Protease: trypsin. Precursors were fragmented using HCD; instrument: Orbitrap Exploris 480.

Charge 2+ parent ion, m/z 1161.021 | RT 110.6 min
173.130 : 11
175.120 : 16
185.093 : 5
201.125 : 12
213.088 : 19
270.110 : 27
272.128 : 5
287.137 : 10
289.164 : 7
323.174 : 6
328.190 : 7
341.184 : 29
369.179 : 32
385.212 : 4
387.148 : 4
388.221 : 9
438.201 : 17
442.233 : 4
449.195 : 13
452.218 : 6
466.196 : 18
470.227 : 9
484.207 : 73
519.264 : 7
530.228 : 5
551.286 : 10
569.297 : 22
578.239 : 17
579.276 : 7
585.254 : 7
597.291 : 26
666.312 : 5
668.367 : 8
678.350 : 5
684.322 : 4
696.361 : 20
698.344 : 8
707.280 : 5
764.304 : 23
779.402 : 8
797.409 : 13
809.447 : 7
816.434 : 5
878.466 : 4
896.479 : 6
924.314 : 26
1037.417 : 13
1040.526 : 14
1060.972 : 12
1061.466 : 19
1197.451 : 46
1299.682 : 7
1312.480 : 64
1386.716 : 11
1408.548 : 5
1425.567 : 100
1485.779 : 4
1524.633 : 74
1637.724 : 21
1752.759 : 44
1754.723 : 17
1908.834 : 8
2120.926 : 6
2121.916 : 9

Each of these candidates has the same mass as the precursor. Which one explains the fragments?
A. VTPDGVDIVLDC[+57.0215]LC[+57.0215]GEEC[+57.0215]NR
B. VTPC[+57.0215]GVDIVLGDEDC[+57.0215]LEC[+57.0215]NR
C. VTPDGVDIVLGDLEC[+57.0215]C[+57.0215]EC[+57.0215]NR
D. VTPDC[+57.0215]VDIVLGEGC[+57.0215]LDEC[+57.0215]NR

Candidate A: VTPDGVDIVLDC[+57.0215]LC[+57.0215]GEEC[+57.0215]NR. The counts of b and y ions that match are 22 for A, 7 for B, 18 for C and 8 for D.

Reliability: 0.99
Identified fragments:
a2	173.130
y1	175.120
int(PD-CO)	185.093
b2	201.125
int(PD)	213.088
int(PDG)	270.110
int(DGV)	272.128
y2	289.164
int(VDI)	328.190
int(PDGV)	369.179
int(GVDI)	385.212
a5	442.233
y3	449.195
b5-H2O	452.218
b5	470.227
int(PDGVD)	484.207
b6-H2O	551.286
b6	569.297
y4	578.239
int(PDGVDI)	597.291
b7-H2O	666.312
b7	684.322
y5	707.280
y6	764.304
b8-H2O	779.402
b8	797.409
b9-H2O	878.466
b9	896.479
y8	1037.417
y18 2+	1060.972
y18 2+ iso1	1061.466
y9	1197.451
y10	1312.480
y11-NH3	1408.548
y11	1425.567
y12	1524.633
y13	1637.724
y14	1752.759
y16	1908.834
y18	2120.926
y18 iso1	2121.916